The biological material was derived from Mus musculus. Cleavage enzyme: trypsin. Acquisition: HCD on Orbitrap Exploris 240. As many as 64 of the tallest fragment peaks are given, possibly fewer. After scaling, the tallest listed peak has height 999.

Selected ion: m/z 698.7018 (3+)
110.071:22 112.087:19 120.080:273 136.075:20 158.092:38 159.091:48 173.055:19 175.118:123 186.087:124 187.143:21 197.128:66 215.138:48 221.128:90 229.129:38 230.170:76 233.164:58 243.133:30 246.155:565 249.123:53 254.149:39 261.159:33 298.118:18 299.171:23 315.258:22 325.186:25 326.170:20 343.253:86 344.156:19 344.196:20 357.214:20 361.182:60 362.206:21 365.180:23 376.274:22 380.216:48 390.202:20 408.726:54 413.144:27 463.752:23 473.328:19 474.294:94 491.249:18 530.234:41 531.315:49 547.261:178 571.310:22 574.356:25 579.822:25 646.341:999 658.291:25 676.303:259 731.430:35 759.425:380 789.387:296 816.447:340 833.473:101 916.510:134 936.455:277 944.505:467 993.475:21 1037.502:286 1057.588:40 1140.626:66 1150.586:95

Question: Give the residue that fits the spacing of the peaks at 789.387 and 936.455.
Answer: A gap of 147.068 fits phenylalanine (F), residue mass 147.068.

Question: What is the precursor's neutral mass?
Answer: 2093.084 Da; that is (m/z − 1.00728) times 3.

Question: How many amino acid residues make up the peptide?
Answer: Its length is 16 residues.

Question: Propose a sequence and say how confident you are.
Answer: [TMT6plex]-LMGDLGQLTFLEWDAR, firm

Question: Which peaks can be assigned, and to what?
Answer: Imm-R-17 = 112.087 | Imm-F = 120.080 | y1-17 = 158.092 | Imm-W = 159.091 | internal-GD = 173.055 | y1 = 175.118 | internal-GQ = 186.087 | internal-LT-28 = 187.143 | internal-LT-18 = 197.128 | internal-LT = 215.138 | internal-TF-28 = 221.128 | y2-17 = 229.129 | whole tag = 230.170 | internal-FL-28 = 233.164 | internal-LE = 243.133 | y2 = 246.155 | internal-TF = 249.123 | internal-FL = 261.159 | internal-LGQ = 299.171 | a1 = 315.258 | b1 = 343.253 | y3-17 = 344.156 | internal-LTF-18 = 344.196 | y3 = 361.182 | internal-LTF = 362.206 | internal-FLE = 390.202 | b2 = 474.294 | internal-TFLE = 491.249 | y4-17 = 530.234 | b3 = 531.315 | y4 = 547.261 | b4 = 646.341 | y5-18 = 658.291 | y5 = 676.303 | a5 = 731.430 | b5 = 759.425 | y6 = 789.387 | b6 = 816.447 | a7 = 916.510 | y7 = 936.455 | b7 = 944.505 | y8 = 1037.502 | b8 = 1057.588 | b9-18 = 1140.626 | y9 = 1150.586

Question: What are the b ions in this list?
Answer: b1, b2, b3, b4, b5, b6, b7 and b8.

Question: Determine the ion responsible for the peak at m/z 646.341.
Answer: Assignment for m/z 646.341: b4, i.e. the first 4 residues (LMGD), charge 1+.

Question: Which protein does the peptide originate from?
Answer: NADH dehydrogenase [ubiquinone] 1 alpha subcomplex subunit 9, mitochondrial (Ndufa9, Q9DC69), residues 96 to 111.

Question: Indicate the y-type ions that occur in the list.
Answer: y1, y2, y3, y4, y5, y6, y7, y8 and y9.